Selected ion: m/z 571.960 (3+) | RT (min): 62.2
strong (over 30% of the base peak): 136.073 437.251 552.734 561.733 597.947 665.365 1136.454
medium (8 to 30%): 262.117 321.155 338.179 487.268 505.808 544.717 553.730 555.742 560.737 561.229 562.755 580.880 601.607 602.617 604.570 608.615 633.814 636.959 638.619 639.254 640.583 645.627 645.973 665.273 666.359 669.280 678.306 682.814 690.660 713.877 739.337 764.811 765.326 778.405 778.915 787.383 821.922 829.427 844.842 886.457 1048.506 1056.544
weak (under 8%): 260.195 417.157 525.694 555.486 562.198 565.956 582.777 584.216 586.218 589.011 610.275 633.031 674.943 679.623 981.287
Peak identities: 338.179 (y2), 437.251 (y3), 665.365 (y5), 1056.544 (y8), 713.877 (y11²⁺), 778.405 (y12²⁺), 821.922 (y13²⁺), 417.157 (b4), 787.383 (b7), 886.457 (b8), 582.777 (b10²⁺), 321.155 (y2-NH3), 565.956 (precursor-H2O³⁺)
Possible identities:
  ASEELKEVYDIVYR	99%
PTMs: none; Theoretical neutral mass: 1712.8621 Da; Intensity explained: 21%; Cleavages seen: 11 of 13; Source protein: Xaa-Pro aminopeptidase (CSP5_0737, A0A1N5TYF6); Position in protein: 238-251; Organism: Cuniculiplasma divulgatum; Observed mass: 1712.858 Da; Order not fixed by the main ion series: L5-K6, Y13-R14

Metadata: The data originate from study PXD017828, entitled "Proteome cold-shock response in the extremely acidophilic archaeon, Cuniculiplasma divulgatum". Organism: Cuniculiplasma divulgatum. The study asks how the acidophilic archaeon Cuniculiplasma divulgatum responds to a short cold shock. Triplicate exponential cultures grown at 37 °C were split; one half was placed at 0 °C for 3 h while the other half stayed at 37 °C, and intracellular proteomes were compared by label-free quantification. Sample conditions: strain: S5 (JCM 30642T); material: cells; medium: modified DSMZ medium 88. For digestion, trypsin was used.